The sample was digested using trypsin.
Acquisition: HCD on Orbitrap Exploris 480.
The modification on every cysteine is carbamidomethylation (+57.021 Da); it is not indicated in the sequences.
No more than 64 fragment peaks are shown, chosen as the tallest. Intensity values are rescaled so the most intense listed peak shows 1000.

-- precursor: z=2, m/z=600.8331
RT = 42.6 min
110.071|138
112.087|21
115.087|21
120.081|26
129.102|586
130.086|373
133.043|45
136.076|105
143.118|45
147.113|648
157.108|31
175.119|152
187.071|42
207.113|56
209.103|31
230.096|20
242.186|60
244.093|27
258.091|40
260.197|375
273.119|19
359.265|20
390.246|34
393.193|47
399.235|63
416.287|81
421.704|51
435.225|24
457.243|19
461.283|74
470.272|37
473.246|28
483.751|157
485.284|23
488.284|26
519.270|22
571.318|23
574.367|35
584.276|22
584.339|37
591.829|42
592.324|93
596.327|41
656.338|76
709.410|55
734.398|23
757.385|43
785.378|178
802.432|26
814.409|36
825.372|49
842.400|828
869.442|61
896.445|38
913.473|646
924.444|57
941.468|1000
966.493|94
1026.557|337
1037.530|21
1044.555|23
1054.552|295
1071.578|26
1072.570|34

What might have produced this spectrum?
1. RLEAEGEGVIK (0.99)

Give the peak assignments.
941.468 b9
842.400 b8
147.113 y1
913.473 a9
129.102 y1-H2O
260.197 y2
130.086 y1-NH3
1026.557 a10
1054.552 b10
785.378 b7
592.324 precursor-NH3²⁺
416.287 y4
656.338 b6
399.235 b3
242.186 y2-H2O
924.444 b9-NH3
421.704 b8²⁺
825.372 b8-NH3
393.193 b7²⁺
757.385 a7
591.829 precursor-H2O²⁺
187.071 int EG
584.339 y6-H2O
470.272 b4
814.409 a8
244.093 int GEG
802.432 y8
1044.555 y10
519.270 b10-NH3²⁺
112.087 Imm-R-NH3
1037.530 b10-NH3
359.265 y3

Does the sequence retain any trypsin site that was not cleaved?
missed=1; after R1.

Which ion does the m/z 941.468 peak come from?
At m/z 941.468 the ion is b9, which denotes the first 9 residues (RLEAEGEGV), charge 1+.

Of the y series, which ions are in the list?
y1, y2, y3, y4, y8 and y10.

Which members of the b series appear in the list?
b3, b4, b6, b7, b8, b9 and b10.